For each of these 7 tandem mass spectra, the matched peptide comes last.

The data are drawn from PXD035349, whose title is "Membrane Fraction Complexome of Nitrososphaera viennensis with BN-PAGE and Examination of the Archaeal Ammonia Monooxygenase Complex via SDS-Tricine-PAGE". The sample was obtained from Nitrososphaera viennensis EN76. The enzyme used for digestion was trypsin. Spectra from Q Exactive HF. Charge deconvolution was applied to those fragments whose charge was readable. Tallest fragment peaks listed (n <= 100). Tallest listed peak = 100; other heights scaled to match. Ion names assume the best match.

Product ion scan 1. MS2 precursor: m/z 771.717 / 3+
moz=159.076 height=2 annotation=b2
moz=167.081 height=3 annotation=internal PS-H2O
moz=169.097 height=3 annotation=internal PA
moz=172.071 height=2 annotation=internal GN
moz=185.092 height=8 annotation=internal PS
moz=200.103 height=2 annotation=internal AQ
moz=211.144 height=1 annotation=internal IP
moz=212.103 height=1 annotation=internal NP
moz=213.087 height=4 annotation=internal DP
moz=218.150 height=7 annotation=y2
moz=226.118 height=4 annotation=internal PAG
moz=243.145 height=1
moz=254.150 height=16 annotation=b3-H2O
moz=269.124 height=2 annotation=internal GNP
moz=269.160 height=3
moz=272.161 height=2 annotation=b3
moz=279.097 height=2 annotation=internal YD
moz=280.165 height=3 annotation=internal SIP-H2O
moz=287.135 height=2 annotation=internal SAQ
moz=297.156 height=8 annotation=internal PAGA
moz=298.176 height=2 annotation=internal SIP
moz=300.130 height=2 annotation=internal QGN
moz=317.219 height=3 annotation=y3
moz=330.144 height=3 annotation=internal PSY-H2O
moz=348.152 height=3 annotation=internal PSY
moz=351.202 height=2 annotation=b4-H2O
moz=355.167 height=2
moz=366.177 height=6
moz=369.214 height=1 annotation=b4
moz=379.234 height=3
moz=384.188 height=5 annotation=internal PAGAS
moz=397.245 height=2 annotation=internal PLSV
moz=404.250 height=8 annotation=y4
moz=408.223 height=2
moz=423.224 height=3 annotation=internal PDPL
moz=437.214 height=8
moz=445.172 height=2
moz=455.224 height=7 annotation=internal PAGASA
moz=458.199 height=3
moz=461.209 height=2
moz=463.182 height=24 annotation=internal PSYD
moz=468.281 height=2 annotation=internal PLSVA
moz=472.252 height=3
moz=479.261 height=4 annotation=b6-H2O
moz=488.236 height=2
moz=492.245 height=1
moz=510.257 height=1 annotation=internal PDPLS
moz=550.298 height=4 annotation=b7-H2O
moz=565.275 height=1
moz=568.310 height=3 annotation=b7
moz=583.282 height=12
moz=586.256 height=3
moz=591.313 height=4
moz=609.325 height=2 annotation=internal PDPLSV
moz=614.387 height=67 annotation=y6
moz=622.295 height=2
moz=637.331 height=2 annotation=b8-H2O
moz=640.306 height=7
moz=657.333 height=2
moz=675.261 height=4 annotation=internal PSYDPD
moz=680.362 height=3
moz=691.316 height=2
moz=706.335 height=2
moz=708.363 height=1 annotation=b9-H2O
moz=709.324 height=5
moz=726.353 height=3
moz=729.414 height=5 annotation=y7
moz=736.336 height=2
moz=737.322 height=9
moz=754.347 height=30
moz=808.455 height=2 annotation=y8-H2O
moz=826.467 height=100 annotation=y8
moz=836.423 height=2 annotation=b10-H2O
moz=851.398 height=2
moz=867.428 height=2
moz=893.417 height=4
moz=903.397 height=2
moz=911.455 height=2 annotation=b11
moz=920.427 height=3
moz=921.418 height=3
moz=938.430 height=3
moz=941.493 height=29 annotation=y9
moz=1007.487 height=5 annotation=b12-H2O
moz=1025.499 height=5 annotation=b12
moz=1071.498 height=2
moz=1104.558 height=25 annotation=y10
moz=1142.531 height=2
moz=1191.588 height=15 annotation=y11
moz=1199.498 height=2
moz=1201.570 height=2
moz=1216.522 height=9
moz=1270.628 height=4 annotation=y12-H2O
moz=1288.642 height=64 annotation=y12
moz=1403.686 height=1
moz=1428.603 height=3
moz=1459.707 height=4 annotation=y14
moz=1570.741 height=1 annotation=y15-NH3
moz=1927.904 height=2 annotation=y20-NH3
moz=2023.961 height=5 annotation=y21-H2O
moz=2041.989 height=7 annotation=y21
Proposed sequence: ASIPAGASAQGNPSYDPDPLSVAK (0.99)
Protein: Putative blue (Type 1) copper domain protein (NVIE_003430, A0A060HCS4)
Taxon: Nitrososphaera viennensis
Neutral mass: 2312.129 Da
Residues whose order the peaks leave open: A1-S2, A5-A7, S8-Q10, P19-L20, A23-K24

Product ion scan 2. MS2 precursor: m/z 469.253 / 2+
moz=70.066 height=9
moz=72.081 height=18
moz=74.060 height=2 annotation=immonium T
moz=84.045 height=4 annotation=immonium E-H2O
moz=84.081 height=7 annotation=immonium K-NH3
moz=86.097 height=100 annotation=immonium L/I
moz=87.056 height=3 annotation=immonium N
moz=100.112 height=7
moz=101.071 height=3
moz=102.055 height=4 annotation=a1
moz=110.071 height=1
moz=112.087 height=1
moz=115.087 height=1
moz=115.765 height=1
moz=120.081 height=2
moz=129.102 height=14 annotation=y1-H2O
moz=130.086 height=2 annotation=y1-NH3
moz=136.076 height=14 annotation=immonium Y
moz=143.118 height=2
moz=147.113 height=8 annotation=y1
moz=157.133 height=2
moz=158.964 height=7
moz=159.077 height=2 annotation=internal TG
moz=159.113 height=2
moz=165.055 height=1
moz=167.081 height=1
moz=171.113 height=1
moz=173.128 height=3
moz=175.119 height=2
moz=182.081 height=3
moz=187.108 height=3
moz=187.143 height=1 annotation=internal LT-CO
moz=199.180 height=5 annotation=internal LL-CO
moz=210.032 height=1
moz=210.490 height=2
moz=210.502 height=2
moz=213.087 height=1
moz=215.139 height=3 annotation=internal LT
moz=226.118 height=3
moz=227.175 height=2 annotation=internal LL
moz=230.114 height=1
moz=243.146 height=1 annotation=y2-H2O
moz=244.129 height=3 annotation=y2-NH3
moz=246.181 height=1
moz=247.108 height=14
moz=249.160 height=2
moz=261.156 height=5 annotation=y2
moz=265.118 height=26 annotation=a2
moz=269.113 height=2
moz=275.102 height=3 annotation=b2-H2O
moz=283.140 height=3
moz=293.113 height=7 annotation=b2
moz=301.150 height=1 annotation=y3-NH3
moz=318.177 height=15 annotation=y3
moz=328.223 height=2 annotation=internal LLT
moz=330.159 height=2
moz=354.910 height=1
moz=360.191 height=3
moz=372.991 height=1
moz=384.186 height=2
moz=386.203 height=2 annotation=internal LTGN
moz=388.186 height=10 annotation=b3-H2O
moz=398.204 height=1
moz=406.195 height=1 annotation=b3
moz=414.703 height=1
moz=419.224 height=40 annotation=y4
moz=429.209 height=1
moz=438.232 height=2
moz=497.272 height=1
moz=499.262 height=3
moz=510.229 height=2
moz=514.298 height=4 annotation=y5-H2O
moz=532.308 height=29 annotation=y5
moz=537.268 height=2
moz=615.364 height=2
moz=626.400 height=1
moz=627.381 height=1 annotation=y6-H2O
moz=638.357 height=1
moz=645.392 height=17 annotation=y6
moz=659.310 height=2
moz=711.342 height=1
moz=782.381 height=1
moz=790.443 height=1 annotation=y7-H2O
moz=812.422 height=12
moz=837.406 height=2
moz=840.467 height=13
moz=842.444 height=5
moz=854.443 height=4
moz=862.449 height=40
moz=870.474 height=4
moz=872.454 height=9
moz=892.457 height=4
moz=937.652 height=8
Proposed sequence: EYLLTGNK (0.99)
Protein: Uncharacterized protein (NVIE_007020, A0A060HI14)
Taxon: Nitrososphaera viennensis
Neutral mass: 936.491 Da
Residues whose order the peaks leave open: E1-Y2

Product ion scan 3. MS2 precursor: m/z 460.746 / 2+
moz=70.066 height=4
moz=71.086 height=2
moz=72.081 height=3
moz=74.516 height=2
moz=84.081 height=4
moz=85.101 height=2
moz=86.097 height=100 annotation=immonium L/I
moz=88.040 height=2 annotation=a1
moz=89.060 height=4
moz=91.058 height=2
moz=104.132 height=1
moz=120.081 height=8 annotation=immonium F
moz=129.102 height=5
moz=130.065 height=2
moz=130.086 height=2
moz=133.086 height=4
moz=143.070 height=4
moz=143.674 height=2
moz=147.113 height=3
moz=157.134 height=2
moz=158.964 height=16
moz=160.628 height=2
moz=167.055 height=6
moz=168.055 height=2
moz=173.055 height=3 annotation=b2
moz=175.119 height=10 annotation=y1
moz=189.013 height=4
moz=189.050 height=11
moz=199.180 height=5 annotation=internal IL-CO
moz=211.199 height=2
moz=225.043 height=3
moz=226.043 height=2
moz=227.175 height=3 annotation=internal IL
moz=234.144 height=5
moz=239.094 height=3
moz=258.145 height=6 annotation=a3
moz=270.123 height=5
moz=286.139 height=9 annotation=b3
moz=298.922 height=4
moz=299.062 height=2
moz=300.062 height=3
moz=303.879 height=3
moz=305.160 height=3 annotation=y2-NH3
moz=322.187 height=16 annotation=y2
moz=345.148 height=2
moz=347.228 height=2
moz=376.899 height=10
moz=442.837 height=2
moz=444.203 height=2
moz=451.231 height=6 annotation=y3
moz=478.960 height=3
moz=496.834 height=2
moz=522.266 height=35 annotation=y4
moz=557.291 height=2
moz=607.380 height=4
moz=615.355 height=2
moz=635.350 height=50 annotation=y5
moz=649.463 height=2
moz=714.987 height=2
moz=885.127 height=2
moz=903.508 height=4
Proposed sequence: DGILAEFR (0.99)
Protein: Peptide chain release factor subunit 1 (prf, A0A060HNE3)
Taxon: Nitrososphaera viennensis
Neutral mass: 919.477 Da
Residues whose order the peaks leave open: D1-G2

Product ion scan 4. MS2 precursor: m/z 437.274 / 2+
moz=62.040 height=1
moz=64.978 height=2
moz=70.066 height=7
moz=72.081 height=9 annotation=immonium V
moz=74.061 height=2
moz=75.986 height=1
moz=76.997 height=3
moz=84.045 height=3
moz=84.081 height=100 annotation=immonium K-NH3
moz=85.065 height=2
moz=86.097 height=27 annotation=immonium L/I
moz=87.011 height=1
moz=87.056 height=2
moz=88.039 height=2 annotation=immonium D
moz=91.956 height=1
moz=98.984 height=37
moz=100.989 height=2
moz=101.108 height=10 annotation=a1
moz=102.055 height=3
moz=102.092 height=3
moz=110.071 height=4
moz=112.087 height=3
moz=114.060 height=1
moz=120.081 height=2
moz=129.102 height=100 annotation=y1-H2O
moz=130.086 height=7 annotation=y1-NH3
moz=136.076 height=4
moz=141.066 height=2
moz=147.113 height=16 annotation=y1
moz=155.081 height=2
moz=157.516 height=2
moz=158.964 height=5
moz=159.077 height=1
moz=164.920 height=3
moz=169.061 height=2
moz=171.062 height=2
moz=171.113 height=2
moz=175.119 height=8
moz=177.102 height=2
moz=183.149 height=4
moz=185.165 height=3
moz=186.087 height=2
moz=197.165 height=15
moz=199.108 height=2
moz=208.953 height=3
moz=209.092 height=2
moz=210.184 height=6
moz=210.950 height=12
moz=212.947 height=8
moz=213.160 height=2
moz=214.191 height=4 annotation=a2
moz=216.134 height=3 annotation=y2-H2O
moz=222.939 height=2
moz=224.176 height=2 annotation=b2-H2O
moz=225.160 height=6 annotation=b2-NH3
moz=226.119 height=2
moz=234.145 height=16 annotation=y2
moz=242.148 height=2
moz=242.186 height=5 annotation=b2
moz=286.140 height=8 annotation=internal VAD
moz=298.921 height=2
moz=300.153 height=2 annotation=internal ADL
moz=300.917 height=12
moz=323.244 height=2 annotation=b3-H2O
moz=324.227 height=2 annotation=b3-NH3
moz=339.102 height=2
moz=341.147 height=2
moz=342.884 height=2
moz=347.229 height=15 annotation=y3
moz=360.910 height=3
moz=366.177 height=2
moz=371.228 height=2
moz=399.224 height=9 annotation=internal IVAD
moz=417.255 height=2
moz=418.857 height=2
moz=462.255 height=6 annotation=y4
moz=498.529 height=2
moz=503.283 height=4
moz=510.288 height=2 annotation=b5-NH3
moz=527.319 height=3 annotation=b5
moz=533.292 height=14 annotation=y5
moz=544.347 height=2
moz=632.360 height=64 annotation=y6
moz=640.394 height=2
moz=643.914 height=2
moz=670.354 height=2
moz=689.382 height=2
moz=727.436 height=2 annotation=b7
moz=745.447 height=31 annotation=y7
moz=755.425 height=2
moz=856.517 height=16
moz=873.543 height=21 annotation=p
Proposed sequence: KIVADLSK (0.99)
Protein: A-type ATP synthase subunit E (atpE, A0A060HIZ5)
Taxon: Nitrososphaera viennensis
Neutral mass: 872.533 Da
Residues whose order the peaks leave open: none

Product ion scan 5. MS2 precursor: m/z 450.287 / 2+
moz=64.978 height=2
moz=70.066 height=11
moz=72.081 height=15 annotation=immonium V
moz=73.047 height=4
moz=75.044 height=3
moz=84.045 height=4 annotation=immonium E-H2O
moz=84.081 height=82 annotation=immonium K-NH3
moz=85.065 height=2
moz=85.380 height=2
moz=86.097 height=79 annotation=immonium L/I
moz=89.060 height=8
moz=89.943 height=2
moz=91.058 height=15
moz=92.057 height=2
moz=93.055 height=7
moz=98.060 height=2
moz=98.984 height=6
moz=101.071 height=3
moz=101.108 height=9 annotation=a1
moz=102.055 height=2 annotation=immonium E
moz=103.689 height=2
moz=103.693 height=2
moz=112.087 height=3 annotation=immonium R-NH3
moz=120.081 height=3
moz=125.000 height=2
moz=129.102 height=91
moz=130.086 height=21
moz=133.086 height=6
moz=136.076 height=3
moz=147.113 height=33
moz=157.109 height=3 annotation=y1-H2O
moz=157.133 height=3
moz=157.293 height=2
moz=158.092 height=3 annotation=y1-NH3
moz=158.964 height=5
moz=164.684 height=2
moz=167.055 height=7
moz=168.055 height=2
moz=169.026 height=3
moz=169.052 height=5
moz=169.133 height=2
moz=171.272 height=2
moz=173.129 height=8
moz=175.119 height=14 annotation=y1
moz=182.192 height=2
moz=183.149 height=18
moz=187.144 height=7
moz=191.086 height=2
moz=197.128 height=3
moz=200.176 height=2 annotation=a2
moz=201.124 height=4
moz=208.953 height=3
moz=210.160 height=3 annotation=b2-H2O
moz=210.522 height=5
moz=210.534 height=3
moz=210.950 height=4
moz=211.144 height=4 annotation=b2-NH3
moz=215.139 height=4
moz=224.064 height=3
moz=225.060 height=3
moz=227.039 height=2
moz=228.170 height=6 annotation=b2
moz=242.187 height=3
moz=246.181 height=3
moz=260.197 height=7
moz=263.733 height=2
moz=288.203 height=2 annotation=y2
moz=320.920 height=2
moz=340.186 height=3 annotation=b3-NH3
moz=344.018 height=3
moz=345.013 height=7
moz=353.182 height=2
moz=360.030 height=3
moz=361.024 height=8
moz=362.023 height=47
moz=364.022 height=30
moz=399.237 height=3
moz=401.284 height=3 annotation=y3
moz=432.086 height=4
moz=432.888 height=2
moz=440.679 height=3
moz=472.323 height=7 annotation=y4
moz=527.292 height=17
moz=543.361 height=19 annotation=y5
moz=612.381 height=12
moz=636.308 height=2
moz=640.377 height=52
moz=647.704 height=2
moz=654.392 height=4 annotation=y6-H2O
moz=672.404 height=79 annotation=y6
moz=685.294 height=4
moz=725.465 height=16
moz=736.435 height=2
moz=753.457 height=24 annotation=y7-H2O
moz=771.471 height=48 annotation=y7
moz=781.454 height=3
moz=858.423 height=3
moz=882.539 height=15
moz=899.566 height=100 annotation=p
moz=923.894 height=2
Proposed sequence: KVEAALLR (0.99)
Protein: Radical SAM domain protein (NVIE_028400, A0A060HKS1)
Taxon: Nitrososphaera viennensis
Neutral mass: 898.559 Da
Residues whose order the peaks leave open: none

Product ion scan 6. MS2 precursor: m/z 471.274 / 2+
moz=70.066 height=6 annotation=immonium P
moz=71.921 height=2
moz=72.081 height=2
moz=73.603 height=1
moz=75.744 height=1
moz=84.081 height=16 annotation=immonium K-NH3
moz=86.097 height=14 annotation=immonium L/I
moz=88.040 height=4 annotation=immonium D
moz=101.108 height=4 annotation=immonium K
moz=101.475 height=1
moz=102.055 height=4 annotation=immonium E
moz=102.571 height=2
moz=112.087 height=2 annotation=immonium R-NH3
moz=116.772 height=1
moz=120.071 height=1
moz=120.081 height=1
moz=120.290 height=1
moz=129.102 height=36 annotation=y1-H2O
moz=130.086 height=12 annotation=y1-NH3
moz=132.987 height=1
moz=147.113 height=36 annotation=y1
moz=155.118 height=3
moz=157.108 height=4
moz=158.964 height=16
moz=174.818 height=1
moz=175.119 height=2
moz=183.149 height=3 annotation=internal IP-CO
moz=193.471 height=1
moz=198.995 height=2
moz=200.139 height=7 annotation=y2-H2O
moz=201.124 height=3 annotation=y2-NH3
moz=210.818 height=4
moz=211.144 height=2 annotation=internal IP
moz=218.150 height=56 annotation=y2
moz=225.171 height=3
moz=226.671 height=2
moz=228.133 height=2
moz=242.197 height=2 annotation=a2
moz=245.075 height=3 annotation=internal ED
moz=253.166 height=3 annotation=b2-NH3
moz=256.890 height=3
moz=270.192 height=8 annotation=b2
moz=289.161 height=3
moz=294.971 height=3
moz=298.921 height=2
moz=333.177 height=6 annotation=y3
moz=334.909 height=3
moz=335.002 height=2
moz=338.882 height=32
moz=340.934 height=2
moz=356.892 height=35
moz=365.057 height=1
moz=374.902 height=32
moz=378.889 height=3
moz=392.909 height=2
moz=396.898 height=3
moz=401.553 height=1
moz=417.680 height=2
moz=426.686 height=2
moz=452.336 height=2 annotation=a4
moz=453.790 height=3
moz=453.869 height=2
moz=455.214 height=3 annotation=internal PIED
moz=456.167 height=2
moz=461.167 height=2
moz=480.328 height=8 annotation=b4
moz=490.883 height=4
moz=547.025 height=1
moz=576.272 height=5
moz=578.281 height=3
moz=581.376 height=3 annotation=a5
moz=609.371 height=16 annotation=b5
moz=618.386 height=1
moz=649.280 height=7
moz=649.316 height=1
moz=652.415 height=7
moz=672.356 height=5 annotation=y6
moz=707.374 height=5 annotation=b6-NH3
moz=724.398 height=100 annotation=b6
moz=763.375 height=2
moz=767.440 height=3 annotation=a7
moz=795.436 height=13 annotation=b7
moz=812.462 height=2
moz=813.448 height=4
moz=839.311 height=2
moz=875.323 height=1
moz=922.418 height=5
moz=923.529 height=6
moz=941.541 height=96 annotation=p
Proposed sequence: RIPIEDAK (0.99)
Protein: Peptidyl-prolyl cis-trans isomerase (NVIE_012080, A0A060HPH9)
Taxon: Nitrososphaera viennensis
Neutral mass: 940.533 Da
Residues whose order the peaks leave open: R1-I2, P3-I4

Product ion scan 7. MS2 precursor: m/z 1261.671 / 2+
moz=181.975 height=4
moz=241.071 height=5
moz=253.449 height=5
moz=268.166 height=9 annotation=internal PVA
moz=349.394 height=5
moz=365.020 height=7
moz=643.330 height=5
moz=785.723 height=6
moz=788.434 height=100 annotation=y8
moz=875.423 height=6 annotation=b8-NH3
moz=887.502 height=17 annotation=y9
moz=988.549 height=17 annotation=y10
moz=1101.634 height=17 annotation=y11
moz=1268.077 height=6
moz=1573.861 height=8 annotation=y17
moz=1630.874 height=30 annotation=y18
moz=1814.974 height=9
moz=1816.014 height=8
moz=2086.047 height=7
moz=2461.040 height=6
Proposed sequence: FYNSPVALGSGASAVLTVPMTALGAK (0.90)
Protein: Ammonia-monooxygenase subunit A (amoA, F4N9Y5)
Taxon: Nitrososphaera viennensis
Neutral mass: 2521.327 Da
Residues whose order the peaks leave open: F1-L8, S10-V15, P19-K26